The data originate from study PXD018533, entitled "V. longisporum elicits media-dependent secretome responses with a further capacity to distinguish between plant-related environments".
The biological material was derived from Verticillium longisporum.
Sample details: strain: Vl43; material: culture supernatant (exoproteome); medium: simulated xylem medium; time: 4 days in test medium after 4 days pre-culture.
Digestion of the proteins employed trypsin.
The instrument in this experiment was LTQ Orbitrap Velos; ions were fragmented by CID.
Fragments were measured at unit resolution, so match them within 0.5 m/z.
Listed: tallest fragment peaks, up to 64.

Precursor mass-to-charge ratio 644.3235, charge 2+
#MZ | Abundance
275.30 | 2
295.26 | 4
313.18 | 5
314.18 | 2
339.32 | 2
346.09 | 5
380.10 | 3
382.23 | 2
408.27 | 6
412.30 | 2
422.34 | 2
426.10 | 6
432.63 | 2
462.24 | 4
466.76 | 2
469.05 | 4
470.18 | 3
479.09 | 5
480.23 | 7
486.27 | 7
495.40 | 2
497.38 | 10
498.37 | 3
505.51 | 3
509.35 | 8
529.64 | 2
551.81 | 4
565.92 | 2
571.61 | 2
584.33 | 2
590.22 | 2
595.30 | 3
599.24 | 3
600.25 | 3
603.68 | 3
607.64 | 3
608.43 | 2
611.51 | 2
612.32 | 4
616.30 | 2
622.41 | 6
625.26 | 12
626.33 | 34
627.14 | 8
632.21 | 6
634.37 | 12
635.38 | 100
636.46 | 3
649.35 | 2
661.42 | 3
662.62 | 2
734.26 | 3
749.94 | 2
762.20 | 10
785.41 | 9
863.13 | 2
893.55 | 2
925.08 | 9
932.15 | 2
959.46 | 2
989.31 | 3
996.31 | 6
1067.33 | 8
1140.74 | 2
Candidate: QGIGM[Oxidation]YIYAAGK - 99%
Modifications: oxidation on M5
Cleavages seen: 6 of 11
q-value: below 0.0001
Fragment assignments: 635.38 [prec-H2O 2+] | 762.20 [b7-NH3] | 785.41 [y7] | 509.35 [y5] | 486.27 [b5-NH3] | 622.41 [y6] | 346.09 [y4] | 551.81 [y10 2+] | 275.30 [y3] | 339.32 [b4-NH3]